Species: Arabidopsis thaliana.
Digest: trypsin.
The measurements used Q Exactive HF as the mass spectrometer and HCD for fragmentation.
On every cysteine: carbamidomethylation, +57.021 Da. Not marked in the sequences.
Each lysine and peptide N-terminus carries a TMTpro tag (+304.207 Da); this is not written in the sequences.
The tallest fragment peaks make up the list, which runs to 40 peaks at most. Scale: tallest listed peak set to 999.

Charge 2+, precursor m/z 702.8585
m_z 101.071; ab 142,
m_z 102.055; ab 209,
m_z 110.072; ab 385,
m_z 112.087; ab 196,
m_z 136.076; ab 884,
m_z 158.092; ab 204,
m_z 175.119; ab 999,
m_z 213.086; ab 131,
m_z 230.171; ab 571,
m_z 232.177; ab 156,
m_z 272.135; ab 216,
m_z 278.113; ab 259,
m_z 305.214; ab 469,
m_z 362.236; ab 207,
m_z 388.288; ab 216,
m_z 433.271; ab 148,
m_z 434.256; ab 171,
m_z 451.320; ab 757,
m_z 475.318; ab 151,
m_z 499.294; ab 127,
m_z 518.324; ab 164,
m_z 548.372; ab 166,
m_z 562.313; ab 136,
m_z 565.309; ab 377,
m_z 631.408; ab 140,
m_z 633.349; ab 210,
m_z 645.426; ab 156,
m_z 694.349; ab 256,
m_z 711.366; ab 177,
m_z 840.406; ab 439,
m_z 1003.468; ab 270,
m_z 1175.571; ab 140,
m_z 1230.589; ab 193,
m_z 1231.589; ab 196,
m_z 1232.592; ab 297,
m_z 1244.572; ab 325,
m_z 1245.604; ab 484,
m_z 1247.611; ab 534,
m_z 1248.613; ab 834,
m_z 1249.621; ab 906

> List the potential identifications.
GYGEEYINR 99%

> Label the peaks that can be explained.
E immonium: 102.06
R-NH3 immonium: 112.09
Y immonium: 136.08
y1-NH3: 158.09
y1: 175.12
y2-NH3: 272.14
intact tag: 305.21
b1: 362.24
y4: 565.31
y5: 694.35
b4: 711.37
b5: 840.41
b6: 1003.47
b8: 1230.59
b8 M+1: 1231.59
b8 M+2: 1232.59

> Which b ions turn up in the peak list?
b1, b4, b5, b6 and b8.

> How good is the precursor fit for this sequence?
The error is +1.3 ppm relative to the theoretical m/z of 702.8576.